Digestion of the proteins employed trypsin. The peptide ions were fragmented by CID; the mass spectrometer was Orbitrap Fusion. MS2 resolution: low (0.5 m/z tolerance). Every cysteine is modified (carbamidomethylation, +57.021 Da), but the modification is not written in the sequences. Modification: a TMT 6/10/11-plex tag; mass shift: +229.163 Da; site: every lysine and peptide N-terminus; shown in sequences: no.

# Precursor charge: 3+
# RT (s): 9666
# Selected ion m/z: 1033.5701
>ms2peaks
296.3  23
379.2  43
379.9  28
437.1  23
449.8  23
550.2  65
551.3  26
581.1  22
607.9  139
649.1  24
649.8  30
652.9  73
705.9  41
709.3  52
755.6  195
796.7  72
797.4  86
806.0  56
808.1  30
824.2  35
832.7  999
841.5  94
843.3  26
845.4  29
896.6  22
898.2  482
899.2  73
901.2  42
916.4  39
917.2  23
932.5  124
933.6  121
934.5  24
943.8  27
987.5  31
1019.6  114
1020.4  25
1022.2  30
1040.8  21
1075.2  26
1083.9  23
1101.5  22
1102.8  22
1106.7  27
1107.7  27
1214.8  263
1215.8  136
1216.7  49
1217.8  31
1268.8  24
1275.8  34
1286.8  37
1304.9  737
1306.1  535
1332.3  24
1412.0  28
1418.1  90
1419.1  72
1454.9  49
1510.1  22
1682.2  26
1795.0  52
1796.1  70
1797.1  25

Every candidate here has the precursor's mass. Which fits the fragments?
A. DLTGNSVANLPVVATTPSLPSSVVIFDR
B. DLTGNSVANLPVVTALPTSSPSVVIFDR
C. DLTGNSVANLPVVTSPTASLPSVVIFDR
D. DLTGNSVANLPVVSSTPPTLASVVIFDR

B.

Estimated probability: 0.99
Peak assignments: 437.1 = y3, 550.2 = y4, 932.5 = y8, 1019.6 = y9, 1106.7 = y10, 1304.9 = y12, 652.9 = y12++, 1418.1 = y13, 916.4 = b7, 987.5 = b8, 1101.5 = b9, 1214.8 = b10, 607.9 = b10++, 755.6 = b13++, 806.0 = b14++, 841.5 = b15++, 1795.0 = b16, 898.2 = b16++, 1040.8 = b19++, 1286.8 = y12-H2O, 832.7 = b15-H2O++, 1075.2 = b20-H2O++, 797.4 = b14-H2O++ or b14-NH3++, 551.3 = y4 iso1, 1020.4 = y9 iso1, 1215.8 = b10 iso1, 1419.1 = y13 iso1, 1796.1 = b16 iso1